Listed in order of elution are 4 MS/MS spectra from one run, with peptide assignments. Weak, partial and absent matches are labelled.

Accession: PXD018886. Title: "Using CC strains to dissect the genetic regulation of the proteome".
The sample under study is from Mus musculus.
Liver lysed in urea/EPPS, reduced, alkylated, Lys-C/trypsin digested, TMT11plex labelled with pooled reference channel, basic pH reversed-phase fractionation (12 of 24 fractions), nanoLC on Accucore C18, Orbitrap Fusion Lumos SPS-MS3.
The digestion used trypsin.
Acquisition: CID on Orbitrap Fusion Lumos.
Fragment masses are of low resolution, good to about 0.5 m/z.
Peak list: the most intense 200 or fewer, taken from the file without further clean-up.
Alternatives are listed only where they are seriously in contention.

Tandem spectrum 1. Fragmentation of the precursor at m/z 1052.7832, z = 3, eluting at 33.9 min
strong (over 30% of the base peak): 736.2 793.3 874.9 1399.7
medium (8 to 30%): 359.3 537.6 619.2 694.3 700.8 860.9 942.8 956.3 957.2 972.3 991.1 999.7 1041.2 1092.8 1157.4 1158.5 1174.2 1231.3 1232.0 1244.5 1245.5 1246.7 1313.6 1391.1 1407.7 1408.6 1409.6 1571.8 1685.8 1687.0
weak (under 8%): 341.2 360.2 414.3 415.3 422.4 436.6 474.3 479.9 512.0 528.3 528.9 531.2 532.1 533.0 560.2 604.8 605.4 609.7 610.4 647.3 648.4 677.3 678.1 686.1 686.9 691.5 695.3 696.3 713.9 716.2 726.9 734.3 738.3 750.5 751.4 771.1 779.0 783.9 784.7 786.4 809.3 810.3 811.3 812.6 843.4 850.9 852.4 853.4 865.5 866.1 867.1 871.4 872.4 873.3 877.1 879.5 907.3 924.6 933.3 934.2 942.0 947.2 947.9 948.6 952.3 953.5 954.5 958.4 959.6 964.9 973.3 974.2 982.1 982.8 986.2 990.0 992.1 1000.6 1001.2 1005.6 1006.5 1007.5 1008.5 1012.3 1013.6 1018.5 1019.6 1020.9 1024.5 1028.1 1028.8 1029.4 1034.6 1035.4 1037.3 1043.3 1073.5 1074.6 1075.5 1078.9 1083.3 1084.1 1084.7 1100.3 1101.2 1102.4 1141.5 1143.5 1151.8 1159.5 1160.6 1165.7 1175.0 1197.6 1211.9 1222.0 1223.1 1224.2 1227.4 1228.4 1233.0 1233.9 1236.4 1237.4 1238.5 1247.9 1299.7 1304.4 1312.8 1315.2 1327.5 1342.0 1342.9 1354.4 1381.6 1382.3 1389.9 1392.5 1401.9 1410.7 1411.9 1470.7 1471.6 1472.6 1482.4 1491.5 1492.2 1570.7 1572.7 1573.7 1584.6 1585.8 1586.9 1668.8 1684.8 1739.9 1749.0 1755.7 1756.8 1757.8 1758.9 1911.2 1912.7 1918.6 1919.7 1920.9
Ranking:
#1 (tmt)-SGWSSHSDYYAN(deam)YYSGQYDYGDPSR selected as M+1 (high, 85%)
#2 (tmt)-SGWSSHSDYYANYYSGQYDYGDPSR selected as M+2 (very low, 5%)
Modifications: a TMT 6/10/11-plex tag on the N-terminus and deamidation on N12; Taxon: Mus musculus
Assigned peaks, assuming the first: 1399.7 b10, 874.9 b13++, 793.3 b12++, 736.2 b11++, 619.2 b9++, 537.6 b8++, 700.8 b10++, 1092.8 b17++, 956.3 b14++, 359.3 y3, 1244.5 y11, 991.1 b15-H2O++, 1174.2 b18++, 1407.7 y12, 1157.4 y10, 694.3 y6, 1685.8 y14, 1756.8 y15, 871.4 b6, 360.2 y3 isotope, 1757.8 y15 isotope, 1570.7 y13, 1073.5 b8, 1586.9 b12 isotope, 1470.7 b11, 1471.6 b11 isotope, 1585.8 b12

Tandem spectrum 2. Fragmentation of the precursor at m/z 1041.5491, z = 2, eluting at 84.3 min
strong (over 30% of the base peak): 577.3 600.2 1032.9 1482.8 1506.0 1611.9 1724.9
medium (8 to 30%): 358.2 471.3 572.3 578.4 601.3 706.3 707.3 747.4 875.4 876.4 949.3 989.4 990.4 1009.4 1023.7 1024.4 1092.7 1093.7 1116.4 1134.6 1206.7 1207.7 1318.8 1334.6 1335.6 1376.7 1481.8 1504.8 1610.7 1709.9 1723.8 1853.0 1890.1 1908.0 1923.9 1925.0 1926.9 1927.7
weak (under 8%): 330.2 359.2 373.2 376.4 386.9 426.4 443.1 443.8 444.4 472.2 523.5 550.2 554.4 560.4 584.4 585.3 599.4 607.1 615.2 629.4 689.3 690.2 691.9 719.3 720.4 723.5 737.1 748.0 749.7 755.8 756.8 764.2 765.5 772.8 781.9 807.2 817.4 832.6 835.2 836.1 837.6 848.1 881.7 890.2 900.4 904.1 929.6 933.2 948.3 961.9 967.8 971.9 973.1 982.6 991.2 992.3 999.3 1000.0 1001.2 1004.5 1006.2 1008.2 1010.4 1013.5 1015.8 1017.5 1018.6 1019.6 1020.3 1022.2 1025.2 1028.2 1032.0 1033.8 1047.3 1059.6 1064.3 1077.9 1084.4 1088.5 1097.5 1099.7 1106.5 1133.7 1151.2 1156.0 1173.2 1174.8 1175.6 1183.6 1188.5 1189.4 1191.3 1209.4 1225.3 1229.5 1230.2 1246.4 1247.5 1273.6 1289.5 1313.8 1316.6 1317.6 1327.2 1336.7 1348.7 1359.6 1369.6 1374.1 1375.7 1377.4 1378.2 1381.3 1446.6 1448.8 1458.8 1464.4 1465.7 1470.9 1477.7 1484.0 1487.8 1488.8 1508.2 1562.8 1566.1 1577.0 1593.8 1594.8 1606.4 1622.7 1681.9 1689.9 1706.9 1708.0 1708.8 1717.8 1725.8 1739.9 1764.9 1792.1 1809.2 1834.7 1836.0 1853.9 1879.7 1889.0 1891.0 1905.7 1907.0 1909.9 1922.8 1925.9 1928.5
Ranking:
#1 (tmt)-QLEFQN(deam)GSLEEGFVVR (low, 50%)
#2 (tmt)-QLEFQNGSLEEGFVVR selected as M+1 (very low, 30%)
Assigned peaks, assuming the first: 1032.9 precursor-H2O++, 1482.8 y13, 1724.9 y15, 1506.0 b11, 1611.9 y14, 600.2 b3, 577.3 y5, 875.4 b5, 1908.0 b15, 358.2 b1, 1207.7 y11, 1335.6 y12, 471.3 b2, 706.3 y6, 1376.7 b10, 1092.7 y10, 747.4 b4, 1093.7 y10 isotope, 578.4 y5 isotope, 1134.6 b8, 1709.9 b13, 1890.1 b15-H2O, 1116.4 b8-H2O, 572.3 a3, 1247.5 b9, 1317.6 y12-H2O, 472.2 b2 isotope, 1336.7 y12 isotope, 1593.8 y14-H2O, 1017.5 y9-H2O, 359.2 b1 isotope, 1484.0 y13 isotope, 1725.8 y15 isotope, 330.2 a1, 1706.9 y15-H2O, 1359.6 b10-NH3, 1562.8 b12, 817.4 y7-H2O, 1465.7 y13-NH3, 689.3 y6-NH3, 1708.0 y15-H2O isotope, 373.2 y3

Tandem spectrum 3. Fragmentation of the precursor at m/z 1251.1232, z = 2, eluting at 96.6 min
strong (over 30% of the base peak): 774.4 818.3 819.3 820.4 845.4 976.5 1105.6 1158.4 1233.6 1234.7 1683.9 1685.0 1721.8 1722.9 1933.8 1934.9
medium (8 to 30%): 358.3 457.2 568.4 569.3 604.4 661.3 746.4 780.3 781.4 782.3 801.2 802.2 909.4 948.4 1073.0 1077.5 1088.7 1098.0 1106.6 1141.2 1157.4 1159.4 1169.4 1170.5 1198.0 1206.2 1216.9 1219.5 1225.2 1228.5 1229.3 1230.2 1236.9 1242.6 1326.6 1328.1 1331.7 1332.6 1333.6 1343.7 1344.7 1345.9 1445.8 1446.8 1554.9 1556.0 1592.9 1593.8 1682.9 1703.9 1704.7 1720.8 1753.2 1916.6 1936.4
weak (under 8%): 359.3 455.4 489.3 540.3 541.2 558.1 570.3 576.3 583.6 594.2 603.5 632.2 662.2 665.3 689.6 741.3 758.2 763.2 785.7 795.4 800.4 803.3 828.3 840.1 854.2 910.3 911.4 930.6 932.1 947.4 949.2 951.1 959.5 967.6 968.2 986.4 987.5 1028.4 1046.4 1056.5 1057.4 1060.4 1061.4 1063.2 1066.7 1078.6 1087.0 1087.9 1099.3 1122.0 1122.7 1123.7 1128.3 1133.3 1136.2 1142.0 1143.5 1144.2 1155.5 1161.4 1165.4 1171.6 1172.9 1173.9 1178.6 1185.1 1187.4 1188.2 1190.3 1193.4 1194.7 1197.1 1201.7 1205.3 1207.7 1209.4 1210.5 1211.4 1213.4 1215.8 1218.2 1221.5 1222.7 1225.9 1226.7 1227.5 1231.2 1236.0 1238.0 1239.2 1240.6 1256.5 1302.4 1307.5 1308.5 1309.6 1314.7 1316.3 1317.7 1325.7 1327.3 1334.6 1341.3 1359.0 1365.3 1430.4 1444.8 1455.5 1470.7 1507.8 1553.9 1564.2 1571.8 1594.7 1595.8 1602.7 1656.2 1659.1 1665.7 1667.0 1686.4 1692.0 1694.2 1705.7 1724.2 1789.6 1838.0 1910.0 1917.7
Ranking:
#1 (tmt)-QPLPDEFLSSPLEPGAC(cam)N(deam)GSR (high, 90%)
Modifications: a TMT 6/10/11-plex tag on the N-terminus, carbamidomethylation on C17 and deamidation on N18; Taxon: Mus musculus
Assigned peaks: 1721.8 y16, 1933.8 y18, 1158.4 y11, 780.3 b5, 1159.4 y11 isotope, 1682.9 b13, 568.4 b3, 1326.6 b10-NH3, 1704.7 y16-NH3, 358.3 b1, 1592.9 y15, 1332.6 y13, 1593.8 y15 isotope, 1446.8 y14 isotope, 1169.4 b8, 1445.8 y14, 569.3 b3 isotope, 909.4 b6, 1228.5 y12-NH3 or a9, 1343.7 b10, 948.4 y9, 1325.7 b10-H2O, 949.2 y9 isotope, 910.3 b6 isotope, 1705.7 y16-NH3 isotope, 1061.4 y10, 1553.9 b12, 540.3 a3, 359.3 b1 isotope, 1056.5 b7, 594.2 y5

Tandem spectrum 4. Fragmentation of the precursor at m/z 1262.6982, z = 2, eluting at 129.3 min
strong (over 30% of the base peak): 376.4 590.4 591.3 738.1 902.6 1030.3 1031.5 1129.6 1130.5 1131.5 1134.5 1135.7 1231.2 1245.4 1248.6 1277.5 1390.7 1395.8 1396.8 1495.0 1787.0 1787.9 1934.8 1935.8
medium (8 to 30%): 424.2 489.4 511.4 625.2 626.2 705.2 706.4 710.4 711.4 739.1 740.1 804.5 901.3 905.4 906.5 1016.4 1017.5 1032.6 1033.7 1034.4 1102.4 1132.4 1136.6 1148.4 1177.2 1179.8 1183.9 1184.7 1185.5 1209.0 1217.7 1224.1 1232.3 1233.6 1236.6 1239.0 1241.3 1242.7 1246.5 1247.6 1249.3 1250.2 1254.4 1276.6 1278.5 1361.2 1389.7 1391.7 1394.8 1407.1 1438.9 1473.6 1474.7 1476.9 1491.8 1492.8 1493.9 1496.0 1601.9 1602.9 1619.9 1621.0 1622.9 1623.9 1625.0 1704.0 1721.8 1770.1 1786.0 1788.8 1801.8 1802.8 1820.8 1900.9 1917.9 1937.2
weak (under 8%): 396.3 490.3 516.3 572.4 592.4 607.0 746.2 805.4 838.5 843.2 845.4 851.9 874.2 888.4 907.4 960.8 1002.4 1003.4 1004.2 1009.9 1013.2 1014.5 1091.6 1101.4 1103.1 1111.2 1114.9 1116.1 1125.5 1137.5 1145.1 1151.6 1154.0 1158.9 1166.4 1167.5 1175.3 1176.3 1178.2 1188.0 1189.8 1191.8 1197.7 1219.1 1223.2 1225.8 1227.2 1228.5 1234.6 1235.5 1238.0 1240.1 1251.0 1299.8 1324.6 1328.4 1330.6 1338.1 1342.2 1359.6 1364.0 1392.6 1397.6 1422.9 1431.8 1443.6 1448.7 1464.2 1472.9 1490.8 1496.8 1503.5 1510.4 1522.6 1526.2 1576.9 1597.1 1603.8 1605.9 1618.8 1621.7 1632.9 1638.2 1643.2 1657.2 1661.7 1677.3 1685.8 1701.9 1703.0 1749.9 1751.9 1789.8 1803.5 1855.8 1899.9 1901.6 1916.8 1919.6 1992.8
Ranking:
#1 (tmt)-GHSN(deam)IYEVFLTQTVDTLK(tmt) (moderate, 70%)
#2 (tmt)-GHSNIYEVFLTQTVDTLK(tmt) selected as M+1 (very low, 15%)
#3 (tmt)-GHSNIYEVFLTQ(deam)TVDTLK(tmt) (very low, 5%)
Taxon: Mus musculus
Assigned peaks, assuming the first: 1130.5 b8, 1031.5 b7, 590.4 y3, 1131.5 b8 isotope, 902.6 b6, 1390.7 b10, 1277.5 b9, 1934.8 b15, 1134.5 y8, 376.4 y1, 1391.7 b10 isotope, 1278.5 b9 isotope, 1394.8 y10, 1621.0 b12 isotope, 1601.9 b12-H2O, 905.4 y6, 1032.6 b7 isotope, 705.2 y4, 1619.9 b12, 1247.6 y9, 1491.8 b11, 1493.9 y11, 1622.9 y12, 804.5 y5, 1801.8 b14-H2O, 1474.7 b11-NH3, 1476.9 y11-NH3, 1917.9 b15-NH3, 1602.9 b12-H2O isotope, 424.2 b2, 1492.8 b11 isotope, 489.4 y2, 1473.6 b11-H2O, 1786.0 y13, 1802.8 b14-H2O isotope, 511.4 b3, 805.4 y5 isotope, 1014.5 b7-NH3, 1605.9 y12-NH3, 572.4 y3-H2O, 396.3 a2, 490.3 y2 isotope